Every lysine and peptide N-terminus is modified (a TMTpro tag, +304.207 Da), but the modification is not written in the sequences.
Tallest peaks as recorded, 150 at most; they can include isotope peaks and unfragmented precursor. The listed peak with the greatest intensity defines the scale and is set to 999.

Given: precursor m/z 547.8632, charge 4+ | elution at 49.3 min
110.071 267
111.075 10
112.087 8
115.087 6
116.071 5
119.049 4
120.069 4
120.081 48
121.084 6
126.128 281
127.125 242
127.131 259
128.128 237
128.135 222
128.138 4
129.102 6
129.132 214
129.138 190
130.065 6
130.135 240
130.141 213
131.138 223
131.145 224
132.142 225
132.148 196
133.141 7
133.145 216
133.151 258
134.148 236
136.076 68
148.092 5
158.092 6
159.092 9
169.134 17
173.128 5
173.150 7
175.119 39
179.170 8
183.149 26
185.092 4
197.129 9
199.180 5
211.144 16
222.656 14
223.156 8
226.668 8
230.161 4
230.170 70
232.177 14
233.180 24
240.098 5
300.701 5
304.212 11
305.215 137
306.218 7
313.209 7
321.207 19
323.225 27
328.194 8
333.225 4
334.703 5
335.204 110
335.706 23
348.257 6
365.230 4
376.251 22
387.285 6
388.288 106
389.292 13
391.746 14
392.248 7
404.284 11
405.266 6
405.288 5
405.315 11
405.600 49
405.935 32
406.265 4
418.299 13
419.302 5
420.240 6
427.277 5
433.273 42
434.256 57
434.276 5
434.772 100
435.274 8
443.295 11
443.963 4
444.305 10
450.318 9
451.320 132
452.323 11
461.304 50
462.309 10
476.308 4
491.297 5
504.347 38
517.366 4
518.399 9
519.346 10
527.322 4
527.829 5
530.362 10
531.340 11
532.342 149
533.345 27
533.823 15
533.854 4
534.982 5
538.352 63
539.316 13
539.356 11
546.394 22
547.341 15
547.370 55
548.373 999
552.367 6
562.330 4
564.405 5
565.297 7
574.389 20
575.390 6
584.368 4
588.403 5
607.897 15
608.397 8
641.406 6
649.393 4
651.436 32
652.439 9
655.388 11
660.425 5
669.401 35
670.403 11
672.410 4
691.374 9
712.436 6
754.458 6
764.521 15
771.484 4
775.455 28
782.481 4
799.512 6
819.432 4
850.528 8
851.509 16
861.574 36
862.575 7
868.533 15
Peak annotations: y1 +K 451.320, y2 +S 538.352, y3 +L 651.436, y4 +L 764.521, y5 +P 861.574, b1 +A 376.251, b2 +G 433.273, b3 +V 532.342, b4 +H 669.401, b4 2+ 335.204, b5 +I 782.481, b5 2+ 391.746, b6 2+ +K 607.897, b6 3+ 405.600, b7 3+ +L 443.295, a1 348.257, a3 504.347, a4 641.406, int LP-CO 183.149, int LP 211.144, int IK-CO 518.399, int IK 546.394, Imm-H 110.071, whole tag 305.215, reporter ion 126.128, reporter ion 127.125, reporter ion 127.131, reporter ion 128.128, reporter ion 128.135, reporter ion 128.138, reporter ion 129.132, reporter ion 129.138, reporter ion 130.135, reporter ion 130.141, reporter ion 131.138, reporter ion 131.145, reporter ion 132.142, reporter ion 132.148, reporter ion 133.141, reporter ion 133.145, reporter ion 133.151, reporter ion 134.148, Imm-H isotope 111.075, whole tag isotope 306.218, b4 2+ isotope 335.706, b5 2+ isotope 392.248, b6 3+ isotope 405.935, b2 isotope 434.276, y1 isotope 452.323, b3 isotope 533.345, y2 isotope 539.356, b6 2+ isotope 608.397, y3 isotope 652.439, b4 isotope 670.403, y5 isotope 862.575
Sequences that fit: {"AGVHIKLPLLSK": "confident, 99%"}
Chemical formula: C84[13C]21H181N19[15N]6O23
Calculated monoisotopic mass: 2187.4289 Da
Error: -2.4 ppm
Share of listed intensity explained: 69%
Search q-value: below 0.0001
Protein: Creatine kinase U-type, mitochondrial (CKMT1A, P12532)
Residues: 326-337
Protein's organism: Homo sapiens
Residues the ladder does not order: none

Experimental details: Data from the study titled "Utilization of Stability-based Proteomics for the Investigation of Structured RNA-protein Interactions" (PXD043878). The material is from Homo sapiens. Conditions of this sample: strain: LNCaP; material: nuclear lysate. The digestion used trypsin. Fragmentation by HCD; spectra measured on Orbitrap Exploris 480.